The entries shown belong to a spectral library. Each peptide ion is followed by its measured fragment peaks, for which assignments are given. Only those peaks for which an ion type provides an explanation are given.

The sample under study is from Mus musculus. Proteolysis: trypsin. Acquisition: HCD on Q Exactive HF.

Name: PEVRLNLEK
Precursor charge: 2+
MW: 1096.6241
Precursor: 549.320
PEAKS
  102.055 / 20 = imm E
  129.102 / 97 = y1-H2O
  130.086 / 73 = y1-NH3
  147.112 / 100 = y1
  199.107 / 21 = a2
  201.123 / 19 = internal EV-CO
  215.139 / 13 = internal LE-CO
  227.103 / 28 = b2
  229.118 / 11 = internal EV
  243.134 / 12 = internal LE
  258.144 / 30 = y2-H2O
  276.154 / 20 = y2
  355.203 / 28 = b6++
  389.235 / 9 = y3
  411.745 / 18 = b7++
  436.271 / 38 = y7++
  476.265 / 24 = b8++
  540.313 / 9 = p-H2O++
  540.807 / 25 = p-NH3++
  709.398 / 43 = b6
  794.489 / 48 = a7
  822.483 / 38 = b7
  951.526 / 89 = b8
//
ID confidence: 0.98